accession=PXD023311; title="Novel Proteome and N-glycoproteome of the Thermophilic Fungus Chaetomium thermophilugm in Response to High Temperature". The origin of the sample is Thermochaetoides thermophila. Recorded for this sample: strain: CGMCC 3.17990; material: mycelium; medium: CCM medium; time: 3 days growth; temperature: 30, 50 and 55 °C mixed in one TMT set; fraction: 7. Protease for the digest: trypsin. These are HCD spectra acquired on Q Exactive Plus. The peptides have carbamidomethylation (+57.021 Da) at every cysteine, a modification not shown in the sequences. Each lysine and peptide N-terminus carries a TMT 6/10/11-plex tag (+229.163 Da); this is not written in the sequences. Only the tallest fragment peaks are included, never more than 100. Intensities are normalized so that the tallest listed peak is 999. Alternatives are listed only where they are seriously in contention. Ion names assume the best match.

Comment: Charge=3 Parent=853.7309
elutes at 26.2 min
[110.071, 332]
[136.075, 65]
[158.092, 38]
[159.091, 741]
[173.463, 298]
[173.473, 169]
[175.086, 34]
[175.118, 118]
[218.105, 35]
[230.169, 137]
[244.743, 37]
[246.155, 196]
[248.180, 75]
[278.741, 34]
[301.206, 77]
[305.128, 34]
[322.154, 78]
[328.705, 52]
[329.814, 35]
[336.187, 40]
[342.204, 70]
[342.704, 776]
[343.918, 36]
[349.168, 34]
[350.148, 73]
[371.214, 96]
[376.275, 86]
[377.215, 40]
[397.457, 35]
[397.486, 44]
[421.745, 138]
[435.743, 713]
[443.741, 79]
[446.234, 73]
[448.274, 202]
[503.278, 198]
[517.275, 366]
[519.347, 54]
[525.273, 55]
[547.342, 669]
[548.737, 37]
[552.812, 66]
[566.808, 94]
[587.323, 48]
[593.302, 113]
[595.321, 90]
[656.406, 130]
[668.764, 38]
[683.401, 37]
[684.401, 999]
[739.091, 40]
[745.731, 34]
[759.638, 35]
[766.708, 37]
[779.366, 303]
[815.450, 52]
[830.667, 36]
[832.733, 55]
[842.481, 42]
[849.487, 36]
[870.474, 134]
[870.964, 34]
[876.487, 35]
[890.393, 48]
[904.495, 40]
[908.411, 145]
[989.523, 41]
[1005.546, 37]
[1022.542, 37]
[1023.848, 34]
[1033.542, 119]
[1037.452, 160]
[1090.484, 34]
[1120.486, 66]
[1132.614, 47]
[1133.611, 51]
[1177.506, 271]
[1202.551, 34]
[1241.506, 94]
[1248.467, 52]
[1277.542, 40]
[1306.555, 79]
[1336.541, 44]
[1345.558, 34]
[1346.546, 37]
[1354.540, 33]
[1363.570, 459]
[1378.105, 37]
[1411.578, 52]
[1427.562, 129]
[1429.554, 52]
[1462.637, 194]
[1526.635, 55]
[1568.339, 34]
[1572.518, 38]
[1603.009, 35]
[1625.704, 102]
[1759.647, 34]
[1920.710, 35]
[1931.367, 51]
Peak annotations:
* 175.118 = y1 +R
* 246.155 = y2 +A
* 446.234 = y4 +AE
* 593.302 = y5 +F
* 779.366 = y7 +GE
* 908.411 = y8 +E
* 1037.452 = y9 +E
* 1241.506 = y11 +GM[+15.9949]
* 1427.562 = y13 +GE
* 1526.635 = y14 +V
* 301.206 = b1 +A
* 448.274 = b2 +F
* 547.342 = b3 +V
* 684.401 = b4 +H
* 342.704 = b4(2+)
* 870.474 = b5 +W
* 435.743 = b5(2+)
* 1033.542 = b6 +Y
* 517.275 = b6(2+)
* 1132.614 = b7 +V
* 566.808 = b7(2+)
* 595.321 = b8(2+) +G
* 158.092 = y1-NH3
* 890.393 = y8-H2O
* 1120.486 = y10-CH4SO
* 1177.506 = y11-CH4SO
* 1306.555 = y12-CH4SO
* 1363.570 = y13-CH4SO
* 1462.637 = y14-CH4SO
* 1625.704 = y15-CH4SO
* 519.347 = a3
* 656.406 = a4
* 842.481 = a5
* 1005.546 = a6
* 322.154 = internal-WY-CO
* 350.148 = internal-WY
* 110.071 = immonium H
* 136.075 = immonium Y
* 159.091 = immonium W
* 230.169 = tag ion
* 1133.611 = b7+i
Peptide call: AFVHWYVGEGM[+15.9949]EEGEFAEAR
Confidence in the match: confident
Error: -1.2 ppm
Bond coverage: 16 of 19
Order taken from the database: G10-M11, G14-E15, A17-E18